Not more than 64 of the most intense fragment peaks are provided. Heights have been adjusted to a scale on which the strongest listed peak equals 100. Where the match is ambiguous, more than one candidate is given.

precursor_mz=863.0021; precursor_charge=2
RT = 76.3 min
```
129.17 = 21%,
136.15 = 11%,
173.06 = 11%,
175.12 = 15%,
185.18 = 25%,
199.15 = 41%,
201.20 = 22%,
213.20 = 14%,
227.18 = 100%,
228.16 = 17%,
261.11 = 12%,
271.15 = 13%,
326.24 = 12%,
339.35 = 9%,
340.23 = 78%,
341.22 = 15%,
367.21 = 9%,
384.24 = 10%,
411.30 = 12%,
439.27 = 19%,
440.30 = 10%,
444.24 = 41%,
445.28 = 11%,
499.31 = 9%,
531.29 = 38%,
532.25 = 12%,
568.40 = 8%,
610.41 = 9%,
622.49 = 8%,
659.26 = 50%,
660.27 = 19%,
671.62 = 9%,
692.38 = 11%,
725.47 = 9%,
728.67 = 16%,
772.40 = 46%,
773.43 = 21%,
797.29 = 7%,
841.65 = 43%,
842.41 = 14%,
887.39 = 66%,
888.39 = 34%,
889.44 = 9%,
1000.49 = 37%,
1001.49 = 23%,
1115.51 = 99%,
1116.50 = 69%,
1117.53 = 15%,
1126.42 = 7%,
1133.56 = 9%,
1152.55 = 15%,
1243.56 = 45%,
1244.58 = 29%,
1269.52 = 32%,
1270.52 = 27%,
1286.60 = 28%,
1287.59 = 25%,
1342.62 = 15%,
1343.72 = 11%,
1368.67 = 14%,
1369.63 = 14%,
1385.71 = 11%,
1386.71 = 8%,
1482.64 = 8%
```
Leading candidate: LLLVK(+43.01)DIDIQSPTAR [moderate]; else LLIVK(+43.01)DIDIQSPTAR [very weak]
Neutral mass: 1723.990 Da
Ion assignments under the best match:
```
129.17 = 21% "?",
136.15 = 11% "?",
173.06 = 11% "?",
175.12 = 15% "y(1)",
185.18 = 25% "?",
199.15 = 41% "a(2)",
201.20 = 22% "?",
213.20 = 14% "?",
227.18 = 100% "b(2)",
228.16 = 17% "?",
261.11 = 12% "?",
271.15 = 13% "?",
326.24 = 12% "?",
339.35 = 9% "?",
340.23 = 78% "b(3)",
341.22 = 15% "?",
367.21 = 9% "?",
384.24 = 10% "?",
411.30 = 12% "a(4)",
439.27 = 19% "b(4)",
440.30 = 10% "?",
444.24 = 41% "y(4)",
445.28 = 11% "y(4) M+1",
499.31 = 9% "?",
531.29 = 38% "y(5)",
532.25 = 12% "y(5) M+1",
568.40 = 8% "?",
610.41 = 9% "b(5)",
622.49 = 8% "?",
659.26 = 50% "y(6)",
660.27 = 19% "y(6) M+1",
671.62 = 9% "?",
692.38 = 11% "?",
725.47 = 9% "b(6)",
728.67 = 16% "?",
772.40 = 46% "y(7)",
773.43 = 21% "y(7) M+1",
797.29 = 7% "y(14)-H2O++",
841.65 = 43% "?",
842.41 = 14% "?",
887.39 = 66% "y(8)",
888.39 = 34% "y(8) M+1",
889.44 = 9% "?",
1000.49 = 37% "y(9)",
1001.49 = 23% "y(9) M+1",
1115.51 = 99% "y(10)",
1116.50 = 69% "y(10) M+1",
1117.53 = 15% "?",
1126.42 = 7% "?",
1133.56 = 9% "?",
1152.55 = 15% "?",
1243.56 = 45% "?",
1244.58 = 29% "?",
1269.52 = 32% "?",
1270.52 = 27% "?",
1286.60 = 28% "y(11)",
1287.59 = 25% "y(11) M+1",
1342.62 = 15% "?",
1343.72 = 11% "?",
1368.67 = 14% "y(12)-NH3",
1369.63 = 14% "y(12)-NH3 M+1",
1385.71 = 11% "y(12)",
1386.71 = 8% "y(12) M+1",
1482.64 = 8% "?"
```

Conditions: The protein sample was treated with trypsin for digestion. These are HCD spectra acquired on Orbitrap Fusion. Fragment masses are of low resolution, good to about 0.5 m/z.